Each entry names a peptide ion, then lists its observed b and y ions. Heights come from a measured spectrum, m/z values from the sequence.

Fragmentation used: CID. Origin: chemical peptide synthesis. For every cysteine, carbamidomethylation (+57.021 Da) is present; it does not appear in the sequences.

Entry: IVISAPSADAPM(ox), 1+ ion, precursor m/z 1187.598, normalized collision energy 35
[334.143, 1] [y3];
[413.276, 1] [b4];
[449.170, 1] [y4];
[484.313, 6] [b5];
[520.207, 1] [y5];
[581.366, 4] [b6];
[607.239, 1] [y6];
[668.398, 4] [b7];
[704.292, 100] [y7];
[739.435, 7] [b8];
[775.329, 22] [y8];
[854.462, 22] [b9];
[862.361, 21] [y9];
[925.499, 77] [b10];
[975.445, 16] [y10];
[1022.552, 3] [b11];
[1074.514, 1] [y11]

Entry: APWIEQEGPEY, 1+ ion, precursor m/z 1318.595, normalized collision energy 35
[408.177, 4] [y3];
[465.198, 5] [y4];
[468.261, 5] [b4];
[594.241, 7] [y5];
[597.303, 15] [b5];
[722.299, 21] [y6];
[725.362, 35] [b6];
[851.342, 12] [y7];
[854.404, 100] [b7];
[911.426, 66] [b8];
[964.426, 15] [y8];
[1008.479, 3] [b9];
[1137.521, 83] [b10];
[1150.505, 20] [y9];
[1247.558, 8] [y10]

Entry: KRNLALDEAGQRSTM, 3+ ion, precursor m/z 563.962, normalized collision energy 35
[200.127, 1] [b3^2];
[247.623, 1] [y4^2];
[251.106, 4] [y2];
[285.203, 1] [b2];
[292.187, 4] [b5^2];
[338.138, 2] [y3];
[340.163, 7] [y6^2];
[348.729, 14] [b6^2];
[375.682, 7] [y7^2];
[399.246, 2] [b3];
[406.243, 56] [b7^2];
[440.203, 3] [y8^2];
[470.764, 27] [b8^2];
[494.239, 17] [y4];
[497.717, 18] [y9^2];
[506.283, 42] [b9^2];
[512.330, 6] [b4];
[534.793, 13] [b10^2];
[554.259, 11] [y10^2];
[583.367, 14] [b5];
[598.823, 10] [b11^2];
[622.298, 17] [y5];
[646.319, 1] [y12^2];
[676.873, 21] [b12^2];
[679.319, 100] [y6];
[696.452, 17] [b6];
[703.341, 3] [y13^2];
[720.389, 16] [b13^2];
[750.356, 48] [y7];
[770.913, 32] [b14^2];
[781.391, 7] [y14^2];
[811.478, 12] [b7];
[879.399, 25] [y8];
[940.521, 6] [b8];
[994.426, 12] [y9];
[1011.558, 3] [b9];
[1068.580, 1] [b10];
[1107.510, 2] [y10];
[1178.547, 1] [y11];
[1196.638, 1] [b11];
[1291.631, 1] [y12]

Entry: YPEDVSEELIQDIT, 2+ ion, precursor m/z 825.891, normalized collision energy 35
[233.150, 1] [y2];
[261.123, 1] [b2];
[348.177, 2] [y3];
[390.166, 2] [b3];
[476.235, 13] [y4];
[505.193, 3] [b4];
[589.319, 7] [y5];
[604.261, 96] [b5];
[691.293, 5] [b6];
[702.403, 6] [y6];
[831.446, 1] [y7];
[949.379, 11] [b8];
[960.488, 2] [y8];
[1047.520, 100] [y9];
[1062.463, 21] [b9];
[1146.589, 1] [y10];
[1175.547, 60] [b10];
[1261.616, 2] [y11];
[1303.605, 17] [b11];
[1390.658, 1] [y12];
[1418.632, 53] [b12];
[1531.716, 1] [b13]

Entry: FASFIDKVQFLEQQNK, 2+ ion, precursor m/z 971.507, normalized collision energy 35
[306.145, 5] [b3];
[389.214, 8] [y3];
[453.213, 6] [b4];
[517.273, 27] [y4];
[566.297, 15] [b5];
[567.301, 7] [y9^2];
[592.311, 5] [b10^2];
[631.349, 11] [y10^2];
[646.315, 60] [y5];
[681.324, 24] [b6];
[688.862, 5] [y11^2];
[713.374, 2] [b12^2];
[745.404, 18] [y12^2];
[759.400, 53] [y6];
[777.404, 2] [b13^2];
[809.419, 21] [b7];
[818.938, 30] [y13^2];
[841.433, 8] [b14^2];
[862.454, 52] [y14^2];
[897.973, 13] [y15^2];
[898.454, 13] [b15^2];
[906.468, 92] [y7];
[908.488, 100] [b8];
[1034.526, 76] [y8];
[1036.546, 58] [b9];
[1133.595, 96] [y9];
[1183.615, 31] [b10];
[1261.690, 78] [y10];
[1296.699, 44] [b11];
[1376.717, 76] [y11];
[1425.741, 38] [b12];
[1489.801, 20] [y12];
[1553.800, 16] [b13];
[1636.869, 2] [y13];
[1681.858, 14] [b14];
[1723.901, 3] [y14];
[1795.901, 3] [b15]

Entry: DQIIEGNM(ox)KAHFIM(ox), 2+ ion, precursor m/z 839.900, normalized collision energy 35
[244.093, 5] [b2];
[279.137, 4] [y2];
[357.177, 26] [b3];
[426.206, 8] [y3];
[455.220, 4] [y7^2];
[470.261, 14] [b4];
[512.241, 5] [y8^2];
[523.253, 4] [b9^2];
[563.265, 15] [y4];
[599.304, 18] [b5];
[605.273, 8] [y10^2];
[627.301, 30] [b11^2];
[634.302, 14] [y5];
[656.325, 19] [b6];
[661.815, 19] [y11^2];
[700.835, 48] [b12^2];
[718.357, 17] [y12^2];
[757.377, 90] [b13^2];
[762.397, 15] [y6];
[770.368, 11] [b7];
[782.387, 100] [y13^2];
[909.432, 7] [y7];
[917.403, 3] [b8];
[1023.475, 9] [y8];
[1045.498, 12] [b9];
[1080.496, 34] [y9];
[1116.535, 10] [b10];
[1209.539, 24] [y10];
[1253.594, 18] [b11];
[1322.623, 9] [y11];
[1400.663, 15] [b12];
[1435.707, 2] [y12];
[1513.747, 3] [b13]

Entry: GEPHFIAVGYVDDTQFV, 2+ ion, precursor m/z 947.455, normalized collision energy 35
[265.155, 1] [y2];
[284.124, 1] [b3];
[393.213, 1] [y3];
[421.183, 1] [b4];
[426.224, 1] [b8^2];
[454.735, 1] [b9^2];
[494.261, 1] [y4];
[536.267, 1] [b10^2];
[568.251, 2] [b5];
[609.288, 2] [y5];
[643.314, 1] [b12^2];
[681.336, 13] [b6];
[700.828, 1] [b13^2];
[724.315, 3] [y6];
[751.352, 3] [b14^2];
[752.373, 10] [b7];
[805.896, 100] [y14^2];
[815.381, 21] [b15^2];
[823.383, 10] [y7];
[851.441, 32] [b8];
[854.422, 43] [y15^2];
[888.915, 55] [b16^2];
[908.462, 8] [b9];
[918.944, 3] [y16^2];
[986.447, 2] [y8];
[1043.468, 17] [y9];
[1071.526, 15] [b10];
[1142.536, 7] [y10];
[1170.594, 17] [b11];
[1213.573, 11] [y11];
[1285.621, 5] [b12];
[1326.658, 1] [y12];
[1400.648, 6] [b13];
[1473.726, 1] [y13];
[1501.696, 6] [b14];
[1610.785, 9] [y14];
[1629.754, 3] [b15];
[1707.838, 1] [y15];
[1776.823, 1] [b16]

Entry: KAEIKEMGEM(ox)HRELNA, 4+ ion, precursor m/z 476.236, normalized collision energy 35
[165.095, 1] [b3^2];
[200.139, 2] [b2];
[204.098, 11] [y2];
[233.806, 1] [b6^3];
[277.486, 3] [b7^3];
[285.684, 4] [b5^2];
[296.145, 1] [y7^3];
[296.493, 1] [b8^3];
[301.666, 1] [y5^2];
[317.182, 2] [y3];
[329.182, 37] [b3];
[339.159, 2] [y8^3];
[339.508, 2] [b9^3];
[350.205, 8] [b6^2];
[358.166, 1] [y9^3];
[370.196, 3] [y6^2];
[388.519, 4] [b10^3];
[401.846, 2] [y10^3];
[415.726, 7] [b7^2];
[434.206, 51] [b11^3];
[442.266, 41] [b4];
[443.714, 77] [y7^2];
[444.236, 77] [b8^2];
[444.861, 12] [y11^3];
[446.225, 1] [y4];
[487.559, 6] [y12^3];
[508.758, 29] [b9^2];
[525.254, 8] [y13^3];
[529.254, 25] [b13^3];
[536.746, 24] [y9^2];
[566.948, 100] [b14^3];
[568.268, 23] [y14^3];
[570.361, 36] [b5];
[582.275, 7] [b10^2];
[602.266, 52] [y10^2];
[602.326, 52] [y5];
[650.805, 3] [b11^2];
[666.787, 34] [y11^2];
[699.404, 4] [b6];
[730.835, 7] [y12^2];
[739.385, 6] [y6];
[787.377, 8] [y13^2];
[793.377, 2] [b13^2];
[830.444, 1] [b7];
[849.919, 2] [b14^2];
[851.898, 1] [y14^2];
[886.420, 1] [y7];
[887.417, 1] [y15^2];
[887.466, 1] [b8];
[1015.463, 1] [y8];
[1016.508, 1] [b9]

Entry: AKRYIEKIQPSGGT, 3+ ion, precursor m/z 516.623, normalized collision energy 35
[177.087, 2] [y2];
[200.139, 1] [b2];
[234.108, 1] [y3];
[260.156, 1] [b4^2];
[316.698, 2] [b5^2];
[321.140, 2] [y4];
[356.240, 14] [b3];
[381.219, 3] [b6^2];
[394.219, 1] [y8^2];
[418.193, 37] [y5];
[445.266, 12] [b7^2];
[501.808, 32] [b8^2];
[519.304, 1] [b4];
[546.252, 3] [y6];
[565.838, 93] [b9^2];
[614.364, 8] [b10^2];
[632.388, 3] [b5];
[657.880, 42] [b11^2];
[674.865, 4] [y12^2];
[686.391, 46] [b12^2];
[714.902, 100] [b13^2];
[738.912, 1] [y13^2];
[761.430, 6] [b6];
[787.431, 2] [y8];
[889.525, 2] [b7];
[916.473, 1] [y9];
[1002.609, 1] [b8];
[1029.557, 1] [y10];
[1130.668, 1] [b9];
[1227.721, 1] [b10]

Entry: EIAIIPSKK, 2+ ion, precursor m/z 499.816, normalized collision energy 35
[147.113, 1] [y1];
[230.150, 1] [y4^2];
[243.134, 12] [b2];
[275.208, 1] [y2];
[286.692, 1] [y5^2];
[314.171, 13] [b3];
[343.234, 2] [y6^2];
[362.240, 3] [y3];
[378.753, 20] [y7^2];
[427.255, 15] [b4];
[435.295, 10] [y8^2];
[459.293, 100] [y4];
[540.339, 7] [b5];
[572.377, 89] [y5];
[637.392, 1] [b6];
[685.461, 25] [y6];
[724.424, 1] [b7];
[756.498, 65] [y7];
[852.519, 2] [b8];
[869.582, 1] [y8]